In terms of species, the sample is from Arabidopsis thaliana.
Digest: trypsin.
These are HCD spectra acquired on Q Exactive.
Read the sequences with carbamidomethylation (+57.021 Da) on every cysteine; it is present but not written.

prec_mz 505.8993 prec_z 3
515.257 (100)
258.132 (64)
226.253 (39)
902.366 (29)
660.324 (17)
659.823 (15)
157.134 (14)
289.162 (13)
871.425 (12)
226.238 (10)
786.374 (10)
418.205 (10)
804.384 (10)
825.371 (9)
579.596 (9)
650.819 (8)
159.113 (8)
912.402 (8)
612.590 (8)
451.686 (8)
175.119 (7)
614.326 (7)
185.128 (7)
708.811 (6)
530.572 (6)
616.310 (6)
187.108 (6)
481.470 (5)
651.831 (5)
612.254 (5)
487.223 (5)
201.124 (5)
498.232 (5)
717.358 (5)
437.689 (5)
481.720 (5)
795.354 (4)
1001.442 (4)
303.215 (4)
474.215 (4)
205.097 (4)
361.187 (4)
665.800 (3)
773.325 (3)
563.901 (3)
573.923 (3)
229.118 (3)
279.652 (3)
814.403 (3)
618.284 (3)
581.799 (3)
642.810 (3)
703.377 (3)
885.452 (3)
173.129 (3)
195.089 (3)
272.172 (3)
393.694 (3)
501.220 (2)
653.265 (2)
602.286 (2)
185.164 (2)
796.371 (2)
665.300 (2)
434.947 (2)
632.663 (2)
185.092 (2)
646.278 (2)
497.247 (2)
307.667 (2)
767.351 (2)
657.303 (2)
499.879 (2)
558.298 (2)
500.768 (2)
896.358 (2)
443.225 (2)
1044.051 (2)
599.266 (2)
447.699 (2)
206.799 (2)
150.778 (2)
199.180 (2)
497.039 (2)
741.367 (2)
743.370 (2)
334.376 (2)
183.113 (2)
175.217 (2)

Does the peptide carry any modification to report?
Yes, record phosphorylation on S3.

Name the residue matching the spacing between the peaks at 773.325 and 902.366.
The separation is 129.041, consistent with glutamate (E) at residue mass 129.043.

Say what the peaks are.
159.113,a(2)
175.119,y(1)
187.108,b(2)
201.124,int EV-CO
229.118,int EV
258.132,y(4)²⁺
289.162,y(2)
307.667,y(5)²⁺
418.205,y(3)
451.686,b(8)²⁺
497.247,y(4)-H2O
498.232,y(4)-NH3
501.220,b(9)²⁺
515.257,y(4)
581.799,y(10)²⁺
614.326,y(5)
616.310,y(11)-H3PO4²⁺
659.823,y(12)-H3PO4²⁺
660.324,y(12)-H3PO4²⁺ M+1
665.300,y(11)²⁺
665.800,y(11)²⁺ M+1
708.811,y(12)²⁺
743.370,y(6)
773.325,b(7)
804.384,b(8)-H3PO4
814.403,y(7)
871.425,y(8)
902.366,b(8)
1001.442,b(9)

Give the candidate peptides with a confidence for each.
VSS(ph)YKGAEVPENR (almost certain)

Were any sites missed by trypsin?
The number of missed sites is 1: after K5.